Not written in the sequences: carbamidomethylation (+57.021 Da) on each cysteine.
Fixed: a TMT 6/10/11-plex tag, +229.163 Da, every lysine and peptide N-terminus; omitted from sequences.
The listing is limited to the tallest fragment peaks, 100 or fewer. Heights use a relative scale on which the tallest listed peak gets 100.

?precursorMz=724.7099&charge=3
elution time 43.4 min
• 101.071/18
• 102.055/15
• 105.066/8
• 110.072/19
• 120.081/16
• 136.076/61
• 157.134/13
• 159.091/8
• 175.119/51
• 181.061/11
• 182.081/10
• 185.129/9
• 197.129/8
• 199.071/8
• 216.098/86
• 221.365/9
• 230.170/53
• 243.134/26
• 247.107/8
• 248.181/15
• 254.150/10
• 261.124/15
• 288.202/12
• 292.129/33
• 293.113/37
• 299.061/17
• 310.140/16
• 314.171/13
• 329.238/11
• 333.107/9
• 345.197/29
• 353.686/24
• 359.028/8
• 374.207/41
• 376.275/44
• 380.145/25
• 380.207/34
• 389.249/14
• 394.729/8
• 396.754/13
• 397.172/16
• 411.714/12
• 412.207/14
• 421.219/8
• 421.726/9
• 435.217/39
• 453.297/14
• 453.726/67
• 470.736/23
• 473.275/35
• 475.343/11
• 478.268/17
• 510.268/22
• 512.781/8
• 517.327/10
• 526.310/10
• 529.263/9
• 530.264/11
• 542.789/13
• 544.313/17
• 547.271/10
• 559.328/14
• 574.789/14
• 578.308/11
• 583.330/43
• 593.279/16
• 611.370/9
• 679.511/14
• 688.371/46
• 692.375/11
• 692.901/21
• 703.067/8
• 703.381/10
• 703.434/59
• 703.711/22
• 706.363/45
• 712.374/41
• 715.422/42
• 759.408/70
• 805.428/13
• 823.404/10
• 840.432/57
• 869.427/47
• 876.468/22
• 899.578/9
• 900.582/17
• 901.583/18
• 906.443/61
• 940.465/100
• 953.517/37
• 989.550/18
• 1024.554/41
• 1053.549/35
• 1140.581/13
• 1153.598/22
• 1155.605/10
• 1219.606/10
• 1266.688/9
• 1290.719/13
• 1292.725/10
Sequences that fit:
- ESLEAM[Oxidation]LEALQEGHTLR (almost certain)
PTMs: oxidation on M6 | Molecular formula: C89[13C]4H155N24[15N]O32S | Bonds covered: 14 of 16 | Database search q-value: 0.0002
Peak labels: [(175.119, "y1"), (288.202, "y2"), (389.249, "y3"), (526.310, "y4"), (583.330, "y5"), (712.374, "y6"), (840.432, "y7"), (953.517, "y8"), (1024.554, "y9"), (512.781, "y9++"), (1153.598, "y10"), (1266.688, "y11"), (559.328, "b3"), (688.371, "b4"), (759.408, "b5"), (906.443, "b6"), (1219.606, "b9"), (823.404, "y7-NH3"), (411.714, "y7-H2O++"), (412.207, "y7-NH3++"), (1155.605, "b9-CH4SO"), (703.381, "p-CH4SO+++"), (314.171, "LEA internal"), (101.071, "immonium Q"), (102.055, "immonium E"), (110.072, "immonium H"), (230.170, "cleaved tag"), (703.711, "p-CH4SO+++ 13C")]

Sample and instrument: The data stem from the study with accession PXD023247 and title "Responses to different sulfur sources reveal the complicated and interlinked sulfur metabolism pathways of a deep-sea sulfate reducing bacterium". organism=Oceanidesulfovibrio marinus. Recorded for this sample: run type: fraction series; strain: CS1; material: cells. Enzyme: trypsin. Instrument: Q Exactive Plus (fragmentation by HCD).